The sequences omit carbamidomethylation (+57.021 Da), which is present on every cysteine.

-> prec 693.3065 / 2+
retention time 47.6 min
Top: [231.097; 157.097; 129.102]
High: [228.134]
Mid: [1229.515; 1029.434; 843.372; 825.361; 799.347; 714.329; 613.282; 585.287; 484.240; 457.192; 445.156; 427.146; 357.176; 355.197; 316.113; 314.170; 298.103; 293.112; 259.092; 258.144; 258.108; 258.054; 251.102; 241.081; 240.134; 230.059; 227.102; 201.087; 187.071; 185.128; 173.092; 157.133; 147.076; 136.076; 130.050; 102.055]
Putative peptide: (+43.01)-LAEGEEEKPEPD
Probability correct: 99%
Other contenders: nothing close
Modified residues: carbamylation on the N-terminus; Calculated monoisotopic mass: 1384.5994 Da; Precursor mass error: -0.7 ppm; Intensity explained: 80%; Bonds covered: 8 of 11; From protein: Heterochromatin protein 1-binding protein 3 (HP1BP3, Q5SSJ5); Location: 57-68; Residues whose order the peaks leave open: G4-E5, P9-E10, P11-D12
Labelled peaks: y2 (231.10), a1 (129.10), b1 (157.10), b2 (228.13), y9 (1029.43), internal-EE (259.09), internal-AE (201.09), y5 (585.29), internal-EG (187.07), internal-EGEE (445.16), E immonium (102.06), y4 (457.19), internal-EK-H2O (240.13), internal-EGE (316.11), internal-AEG (258.11), internal-PE (227.10), y7 (843.37), internal-EE-H2O (241.08), b3 (357.18), internal-AE-CO (173.09), internal-EGE-H2O (298.10), internal-EEKP (484.24), y6 (714.33), y11 (1229.52), internal-EKP (355.20), internal-EK (258.14), y7-H2O (825.36)

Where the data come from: This sample is of Homo sapiens origin. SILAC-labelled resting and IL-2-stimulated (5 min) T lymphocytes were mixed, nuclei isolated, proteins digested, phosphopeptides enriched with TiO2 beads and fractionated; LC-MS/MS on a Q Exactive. Recorded for this sample: material: T lymphocyte nuclei; extract: TiO2 phosphopeptide enrichment; silac mix: resting vs IL-2 stimulated 5 min. The spectra were recorded with HCD fragmentation.